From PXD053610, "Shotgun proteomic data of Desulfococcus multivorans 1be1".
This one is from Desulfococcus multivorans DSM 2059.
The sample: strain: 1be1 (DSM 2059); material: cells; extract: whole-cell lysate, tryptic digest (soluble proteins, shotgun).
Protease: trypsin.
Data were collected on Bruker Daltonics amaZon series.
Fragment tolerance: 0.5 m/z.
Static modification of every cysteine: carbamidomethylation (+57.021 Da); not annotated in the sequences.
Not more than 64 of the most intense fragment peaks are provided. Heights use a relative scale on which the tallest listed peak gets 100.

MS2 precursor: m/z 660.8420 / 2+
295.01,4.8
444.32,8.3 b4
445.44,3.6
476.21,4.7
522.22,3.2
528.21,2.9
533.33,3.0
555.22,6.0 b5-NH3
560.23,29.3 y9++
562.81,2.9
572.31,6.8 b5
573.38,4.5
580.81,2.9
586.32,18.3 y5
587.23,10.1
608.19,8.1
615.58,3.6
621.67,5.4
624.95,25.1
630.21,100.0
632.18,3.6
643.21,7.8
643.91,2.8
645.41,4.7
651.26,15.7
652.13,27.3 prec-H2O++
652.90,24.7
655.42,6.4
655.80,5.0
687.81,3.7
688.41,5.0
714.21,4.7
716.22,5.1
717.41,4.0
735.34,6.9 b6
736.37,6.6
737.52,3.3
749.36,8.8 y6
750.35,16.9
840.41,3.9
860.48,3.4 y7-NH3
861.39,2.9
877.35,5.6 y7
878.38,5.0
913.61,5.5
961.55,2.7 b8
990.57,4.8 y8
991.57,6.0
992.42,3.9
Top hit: SDKLQYPENAR
Reliability: 99%
Molecular formula: C56H89N17O20; Monoisotopic mass: 1319.6470 Da; Precursor error: +17.0 ppm; Cleavages seen: 6 of 10; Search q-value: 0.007; Source protein: Putative phytochrome sensor protein (dsmv_1527, S7U0C7); Taxon: Desulfococcus multivorans; Neutral mass: 1319.669 Da